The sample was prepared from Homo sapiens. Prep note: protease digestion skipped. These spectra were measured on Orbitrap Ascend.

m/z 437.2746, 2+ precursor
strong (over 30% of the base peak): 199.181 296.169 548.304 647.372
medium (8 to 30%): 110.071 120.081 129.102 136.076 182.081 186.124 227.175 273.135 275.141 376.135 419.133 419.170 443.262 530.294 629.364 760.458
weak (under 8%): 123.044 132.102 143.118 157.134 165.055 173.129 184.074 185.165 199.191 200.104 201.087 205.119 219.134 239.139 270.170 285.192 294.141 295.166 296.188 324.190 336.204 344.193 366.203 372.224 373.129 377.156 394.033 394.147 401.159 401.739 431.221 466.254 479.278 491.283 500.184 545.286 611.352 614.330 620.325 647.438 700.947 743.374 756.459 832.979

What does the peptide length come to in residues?
The peptide is 9 residues long.

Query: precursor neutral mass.
In daltons, 872.535, from (m/z − 1.00728) × 2.

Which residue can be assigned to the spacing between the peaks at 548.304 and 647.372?
A difference of 99.068 is observed; it matches valine (V), residue mass 99.068.

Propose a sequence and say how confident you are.
LLVGKSASV
Chance of being right: 99%

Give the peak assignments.
186.124  internal GK
199.181  a2
205.119  y2
227.175  b2
285.192  internal VGK
324.190  y7(2+)
344.193  internal GKSA
372.224  internal VGKS
491.283  y5
530.294  y6-H2O
548.304  y6
629.364  y7-H2O
647.372  y7
756.459  b8
760.458  y8

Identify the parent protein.
Cullin-4A (CUL4A, Q13619), residues 461 to 469; number of other genes with the same peptide: 1.

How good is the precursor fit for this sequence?
Taking 437.2738 as the calculated m/z, the error equals +1.7 ppm.